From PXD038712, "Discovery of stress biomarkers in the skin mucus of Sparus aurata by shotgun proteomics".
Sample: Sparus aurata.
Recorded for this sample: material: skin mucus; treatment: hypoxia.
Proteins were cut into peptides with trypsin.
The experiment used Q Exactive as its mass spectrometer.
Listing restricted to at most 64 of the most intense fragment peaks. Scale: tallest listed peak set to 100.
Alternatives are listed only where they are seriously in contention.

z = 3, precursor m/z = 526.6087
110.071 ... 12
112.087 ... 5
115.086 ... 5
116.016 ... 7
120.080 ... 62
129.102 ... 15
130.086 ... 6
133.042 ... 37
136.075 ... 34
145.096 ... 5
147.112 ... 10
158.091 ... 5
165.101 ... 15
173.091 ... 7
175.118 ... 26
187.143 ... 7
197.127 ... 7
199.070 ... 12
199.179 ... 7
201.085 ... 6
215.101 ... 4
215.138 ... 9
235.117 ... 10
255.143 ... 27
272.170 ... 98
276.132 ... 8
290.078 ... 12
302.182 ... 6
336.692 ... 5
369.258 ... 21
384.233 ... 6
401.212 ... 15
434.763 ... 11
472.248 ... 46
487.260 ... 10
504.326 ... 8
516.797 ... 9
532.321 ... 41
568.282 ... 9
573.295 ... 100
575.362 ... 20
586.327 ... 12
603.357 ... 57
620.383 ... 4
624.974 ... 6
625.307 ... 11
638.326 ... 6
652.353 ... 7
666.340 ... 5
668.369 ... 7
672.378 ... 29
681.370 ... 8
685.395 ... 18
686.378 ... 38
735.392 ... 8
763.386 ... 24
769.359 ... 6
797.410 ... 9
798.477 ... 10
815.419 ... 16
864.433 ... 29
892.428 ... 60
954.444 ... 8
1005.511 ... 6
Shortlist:
- RVLYAC(+57.02)ELTAEPR (0.99)
Formula: C68H112N20O21S; Error: +0.7 ppm; Share of listed intensity explained: 76%; Stretches of unproven order: R1-L3
Peak assignments:
* 112.087 = imm R-NH3
* 120.080 = b2-NH3 2+
* 133.042 = imm C(cam)
* 136.075 = imm Y
* 145.096 = int(TA-CO)
* 158.091 = y1-NH3
* 173.091 = int(TA)
* 175.118 = y1
* 187.143 = int(LT-CO)
* 197.127 = int(LT-H2O)
* 201.085 = int(AE)
* 215.138 = int(LT)
* 255.143 = y2-NH3
* 272.170 = y2
* 290.078 = int(C(+57.02)E)
* 302.182 = b5 2+
* 369.258 = b3
* 401.212 = y3
* 472.248 = y4
* 504.326 = a4
* 532.321 = b4
* 573.295 = y5
* 575.362 = a5
* 586.327 = b5-NH3
* 603.357 = b5
* 668.369 = y6-H2O
* 686.378 = y6
* 735.392 = a6
* 763.386 = b6
* 797.410 = y7-H2O
* 815.419 = y7
* 864.433 = a7
* 892.428 = b7
* 1005.511 = b8